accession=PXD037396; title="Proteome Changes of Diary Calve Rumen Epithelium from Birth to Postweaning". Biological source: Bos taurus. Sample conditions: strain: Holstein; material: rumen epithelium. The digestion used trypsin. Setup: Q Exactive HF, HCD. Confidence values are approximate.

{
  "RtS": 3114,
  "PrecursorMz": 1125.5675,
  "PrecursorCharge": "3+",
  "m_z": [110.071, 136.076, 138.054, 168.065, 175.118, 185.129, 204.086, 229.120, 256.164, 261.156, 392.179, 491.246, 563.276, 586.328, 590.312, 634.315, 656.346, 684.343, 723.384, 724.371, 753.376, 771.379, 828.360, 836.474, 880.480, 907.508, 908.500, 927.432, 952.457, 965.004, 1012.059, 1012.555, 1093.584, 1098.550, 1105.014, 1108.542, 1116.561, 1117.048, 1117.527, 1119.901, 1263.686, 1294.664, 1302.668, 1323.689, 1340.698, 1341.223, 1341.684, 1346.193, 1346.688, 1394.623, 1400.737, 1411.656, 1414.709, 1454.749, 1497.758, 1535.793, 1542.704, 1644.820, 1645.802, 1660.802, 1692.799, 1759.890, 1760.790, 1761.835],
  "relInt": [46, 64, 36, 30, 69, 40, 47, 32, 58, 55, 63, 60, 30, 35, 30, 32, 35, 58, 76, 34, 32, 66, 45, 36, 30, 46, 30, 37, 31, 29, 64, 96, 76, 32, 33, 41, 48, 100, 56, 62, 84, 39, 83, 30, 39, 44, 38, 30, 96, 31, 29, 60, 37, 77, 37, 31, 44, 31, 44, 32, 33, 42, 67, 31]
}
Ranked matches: {"ALAYQHSPSTYIDLAVDEHGLWAIHSGPGIR": "90%"}
Modified residues: none
Formula: C153H228N42O45
Calculated mass: 3373.6844 Da
Share of listed intensity explained: 38%
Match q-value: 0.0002
Protein's organism: Bos taurus
Precursor neutral mass: 3373.681 Da
What each peak is: {"Imm-H": 110.071, "Imm-Y": 136.076, "y1": 175.118, "b2": 185.129, "b3": 256.164, "int YID": 392.179, "y6": 586.328, "a6": 656.346, "b6": 684.343, "y7": 723.384, "b7-H2O": 753.376, "b7": 771.379, "y8": 836.474, "y9": 907.508, "y10": 1093.584, "precursor-NH3(3+)": 1119.901, "y12": 1263.686, "y24(2+)": 1302.668, "y25(2+)": 1346.193, "y13": 1400.737, "y26(2+)": 1414.709, "y15": 1644.820}